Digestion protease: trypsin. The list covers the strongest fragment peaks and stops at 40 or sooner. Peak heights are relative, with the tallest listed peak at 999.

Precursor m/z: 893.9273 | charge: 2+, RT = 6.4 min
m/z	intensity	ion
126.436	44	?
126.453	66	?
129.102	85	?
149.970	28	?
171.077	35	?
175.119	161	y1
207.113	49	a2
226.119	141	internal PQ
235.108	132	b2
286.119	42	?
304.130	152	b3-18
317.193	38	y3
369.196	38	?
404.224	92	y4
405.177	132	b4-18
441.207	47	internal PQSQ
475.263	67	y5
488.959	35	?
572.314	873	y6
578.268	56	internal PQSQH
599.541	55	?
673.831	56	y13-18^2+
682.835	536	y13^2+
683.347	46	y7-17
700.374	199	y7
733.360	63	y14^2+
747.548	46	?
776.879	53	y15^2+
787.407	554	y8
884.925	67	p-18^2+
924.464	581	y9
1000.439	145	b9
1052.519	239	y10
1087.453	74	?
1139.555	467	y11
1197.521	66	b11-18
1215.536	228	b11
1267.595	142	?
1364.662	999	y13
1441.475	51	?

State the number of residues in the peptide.
17 residues long.

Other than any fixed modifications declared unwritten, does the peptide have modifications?
No, none to report.

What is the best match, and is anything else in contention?
FSSTPQSQHSQPASAAR
Certainty: 99%

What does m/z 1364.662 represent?
m/z 1364.662 represents y13, namely the last 13 residues (PQSQHSQPASAAR), charge 1+.